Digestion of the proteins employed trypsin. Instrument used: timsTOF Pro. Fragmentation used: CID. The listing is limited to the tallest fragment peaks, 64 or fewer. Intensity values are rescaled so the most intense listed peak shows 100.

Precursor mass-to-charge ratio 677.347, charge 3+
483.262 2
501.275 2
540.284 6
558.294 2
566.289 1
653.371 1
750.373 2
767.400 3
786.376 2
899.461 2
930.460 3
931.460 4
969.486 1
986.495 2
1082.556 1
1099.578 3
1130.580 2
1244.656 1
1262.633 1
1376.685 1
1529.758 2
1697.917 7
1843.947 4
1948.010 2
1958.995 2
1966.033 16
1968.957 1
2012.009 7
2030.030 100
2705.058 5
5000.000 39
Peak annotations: {"parent": 2030.030, "y16": 1697.917, "y6-H2O": 540.284, "y9": 931.460, "b10": 1099.578, "y6": 558.294, "y5-H2O": 483.262, "y18": 1958.995, "y8-H2O": 750.373, "b7": 786.376, "y5": 501.275, "b14": 1529.758, "b9": 986.495, "b8": 899.461, "b11": 1262.633, "y7-H2O": 653.371, "y12": 1244.656, "b10-NH3": 1082.556, "y11^2": 566.289}
Proposed peptides:
- ANM(ox)PDKIISLYN(-nh3)IGPAASR (70%)
Measured neutral mass: 2029.019 Da